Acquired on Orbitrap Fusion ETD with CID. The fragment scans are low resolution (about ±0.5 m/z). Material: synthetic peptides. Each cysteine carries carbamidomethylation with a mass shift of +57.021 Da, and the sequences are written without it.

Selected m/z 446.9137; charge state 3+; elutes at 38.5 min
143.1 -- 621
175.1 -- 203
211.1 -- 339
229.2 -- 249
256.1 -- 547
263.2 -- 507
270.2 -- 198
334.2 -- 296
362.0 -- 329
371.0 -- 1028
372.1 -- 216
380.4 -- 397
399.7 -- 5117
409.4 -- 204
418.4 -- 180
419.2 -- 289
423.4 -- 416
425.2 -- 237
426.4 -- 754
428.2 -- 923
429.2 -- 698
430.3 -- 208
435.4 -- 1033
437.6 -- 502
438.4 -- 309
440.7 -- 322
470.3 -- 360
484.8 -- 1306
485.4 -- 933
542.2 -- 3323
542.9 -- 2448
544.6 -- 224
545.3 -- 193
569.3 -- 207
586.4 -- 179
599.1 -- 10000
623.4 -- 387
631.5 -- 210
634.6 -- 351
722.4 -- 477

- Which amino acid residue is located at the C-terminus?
  Arginine, written R.

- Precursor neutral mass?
  1337.719 Da [(m/z − 1.00728) × 3].

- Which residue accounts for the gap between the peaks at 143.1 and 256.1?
  Difference 113.0, in line with leucine or isoleucine (L/I) (residue mass 113.1).

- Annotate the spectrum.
  175.1 y1
435.4 y7 2+
484.8 y8 2+
542.2 y9 2+
599.1 y10 2+
399.7 y10 3+
634.6 y11 2+
143.1 b2
256.1 b3
470.3 b5
371.0 y6 2+ or b4

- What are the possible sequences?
  AALDVEPIHAFR
Conf.: 99%
Not ruled out: n/a